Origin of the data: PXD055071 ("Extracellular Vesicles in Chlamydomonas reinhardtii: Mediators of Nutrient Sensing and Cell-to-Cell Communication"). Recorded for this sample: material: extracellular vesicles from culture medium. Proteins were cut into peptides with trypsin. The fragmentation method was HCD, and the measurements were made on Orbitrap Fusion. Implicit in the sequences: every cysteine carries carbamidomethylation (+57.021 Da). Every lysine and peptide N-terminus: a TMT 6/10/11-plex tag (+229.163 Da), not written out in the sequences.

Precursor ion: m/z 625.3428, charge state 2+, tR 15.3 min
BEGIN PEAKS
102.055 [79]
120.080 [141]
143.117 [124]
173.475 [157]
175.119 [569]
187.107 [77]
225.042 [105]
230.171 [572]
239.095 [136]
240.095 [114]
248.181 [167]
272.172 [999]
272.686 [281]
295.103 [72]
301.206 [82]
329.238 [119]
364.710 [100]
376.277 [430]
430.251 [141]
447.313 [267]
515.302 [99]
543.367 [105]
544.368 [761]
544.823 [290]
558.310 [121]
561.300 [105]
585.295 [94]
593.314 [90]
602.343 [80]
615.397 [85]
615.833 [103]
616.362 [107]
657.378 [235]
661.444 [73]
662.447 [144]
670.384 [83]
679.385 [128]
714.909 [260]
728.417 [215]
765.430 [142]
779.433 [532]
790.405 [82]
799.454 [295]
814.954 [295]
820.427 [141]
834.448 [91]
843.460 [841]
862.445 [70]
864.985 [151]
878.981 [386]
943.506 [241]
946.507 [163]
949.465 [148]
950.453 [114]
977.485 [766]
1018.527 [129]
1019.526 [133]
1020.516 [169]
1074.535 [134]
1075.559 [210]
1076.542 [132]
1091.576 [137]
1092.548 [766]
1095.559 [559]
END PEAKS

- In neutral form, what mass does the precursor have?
  1248.671 Da, the result of (m/z minus 1.00728) times 2.

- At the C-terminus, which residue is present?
  Arginine (R)

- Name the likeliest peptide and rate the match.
  - AEQVAAFER, probability 0.99

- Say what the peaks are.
  * 230.171 = cleaved tag
* 175.119 = y1
* 799.454 = b6
* 657.378 = b4
* 728.417 = b5
* 1075.559 = b8
* 946.507 = b7
* 949.465 = y8
* 820.427 = y7
* 430.251 = b2
* 120.080 = immonium F
* 558.310 = b3
* 593.314 = y5
* 301.206 = b1
* 102.055 = immonium E

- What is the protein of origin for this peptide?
  C962R-like N-terminal AEP domain-containing protein (CHLRE_01g014700v5, A0A2K3E5N8), residues 283 to 291.

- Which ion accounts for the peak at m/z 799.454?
  Ion: b6. m/z: 799.454. Corresponds to the first 6 residues (AEQVAA), charge 1+.

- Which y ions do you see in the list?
  y1, y5, y7 and y8.